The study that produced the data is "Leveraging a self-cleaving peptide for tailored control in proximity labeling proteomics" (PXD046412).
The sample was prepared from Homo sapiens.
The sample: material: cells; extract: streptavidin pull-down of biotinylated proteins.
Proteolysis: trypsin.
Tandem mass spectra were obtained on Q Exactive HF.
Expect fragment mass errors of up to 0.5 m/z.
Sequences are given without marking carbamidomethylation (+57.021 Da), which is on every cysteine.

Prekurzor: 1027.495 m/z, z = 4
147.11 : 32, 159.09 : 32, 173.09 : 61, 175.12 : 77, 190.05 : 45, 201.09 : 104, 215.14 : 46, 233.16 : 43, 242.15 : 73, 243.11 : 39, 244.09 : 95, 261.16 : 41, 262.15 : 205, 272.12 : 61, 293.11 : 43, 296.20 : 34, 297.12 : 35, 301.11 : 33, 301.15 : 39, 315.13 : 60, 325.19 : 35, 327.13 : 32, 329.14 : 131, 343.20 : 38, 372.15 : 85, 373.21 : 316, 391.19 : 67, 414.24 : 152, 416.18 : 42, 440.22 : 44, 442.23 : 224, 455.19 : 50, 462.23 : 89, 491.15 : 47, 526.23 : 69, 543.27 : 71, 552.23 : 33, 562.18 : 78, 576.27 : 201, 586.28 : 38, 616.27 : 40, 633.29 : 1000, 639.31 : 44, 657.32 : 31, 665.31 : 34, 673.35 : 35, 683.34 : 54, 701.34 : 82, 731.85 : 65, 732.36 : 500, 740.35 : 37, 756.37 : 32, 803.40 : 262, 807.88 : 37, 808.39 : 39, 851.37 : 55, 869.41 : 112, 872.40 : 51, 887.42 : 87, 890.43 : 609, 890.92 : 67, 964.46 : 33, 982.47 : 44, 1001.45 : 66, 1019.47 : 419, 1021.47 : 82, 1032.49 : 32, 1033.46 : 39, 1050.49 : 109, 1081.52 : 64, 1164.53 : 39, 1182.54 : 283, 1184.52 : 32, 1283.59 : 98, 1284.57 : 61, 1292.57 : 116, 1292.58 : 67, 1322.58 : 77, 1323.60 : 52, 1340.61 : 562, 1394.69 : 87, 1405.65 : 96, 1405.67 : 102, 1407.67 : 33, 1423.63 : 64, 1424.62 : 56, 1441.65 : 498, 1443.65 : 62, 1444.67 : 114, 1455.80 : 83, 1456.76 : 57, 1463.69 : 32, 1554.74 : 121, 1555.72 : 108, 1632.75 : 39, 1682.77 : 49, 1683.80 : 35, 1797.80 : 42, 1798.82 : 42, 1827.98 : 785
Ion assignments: none made
Putative peptide: no peptide assigned